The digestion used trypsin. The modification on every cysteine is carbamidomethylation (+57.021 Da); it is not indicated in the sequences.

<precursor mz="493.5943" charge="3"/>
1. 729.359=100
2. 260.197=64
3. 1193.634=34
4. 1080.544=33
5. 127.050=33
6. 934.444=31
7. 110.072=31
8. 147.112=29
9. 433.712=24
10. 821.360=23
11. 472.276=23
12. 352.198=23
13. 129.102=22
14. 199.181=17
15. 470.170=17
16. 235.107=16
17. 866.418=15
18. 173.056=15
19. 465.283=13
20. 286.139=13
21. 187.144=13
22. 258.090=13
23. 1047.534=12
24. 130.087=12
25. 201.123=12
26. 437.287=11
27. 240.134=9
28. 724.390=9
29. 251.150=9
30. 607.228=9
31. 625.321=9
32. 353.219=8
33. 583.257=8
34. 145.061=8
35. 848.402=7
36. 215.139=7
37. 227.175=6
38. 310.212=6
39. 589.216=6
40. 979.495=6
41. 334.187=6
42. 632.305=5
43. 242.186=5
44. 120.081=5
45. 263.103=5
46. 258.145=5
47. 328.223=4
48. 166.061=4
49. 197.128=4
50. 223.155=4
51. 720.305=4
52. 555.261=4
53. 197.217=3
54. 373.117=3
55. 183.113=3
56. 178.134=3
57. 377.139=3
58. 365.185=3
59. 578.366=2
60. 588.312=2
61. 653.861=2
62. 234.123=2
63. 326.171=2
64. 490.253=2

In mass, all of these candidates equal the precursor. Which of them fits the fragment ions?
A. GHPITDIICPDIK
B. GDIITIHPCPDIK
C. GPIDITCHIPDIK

B = GDIITIHPCPDIK.

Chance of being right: 99%
Peaks accounted for:
147.11	y1
260.20	y2
472.28	y4
632.31	y5
729.36	y6
365.19	y6^2
866.42	y7
433.71	y7^2
979.50	y8
490.25	y8^2
1080.54	y9
1193.63	y10
653.86	y11^2
173.06	b2
286.14	b3
129.10	y1-18
130.09	y1-17
242.19	y2-18
848.40	y7-18
588.31	y10-18^2
145.06	a2
258.15	a3
187.14	internal IT-28
197.13	internal IT-18
199.18	internal II-28
215.14	internal IT
223.16	internal IH-28
227.18	internal II
251.15	internal IH
258.09	internal PC
310.21	internal IIT-18
326.17	internal PDI
328.22	internal IIT
334.19	internal TIH-18
352.20	internal TIH
373.12	internal CPD
465.28	internal ITIH
470.17	internal PCPD
583.26	internal PCPDI
110.07	imm(H)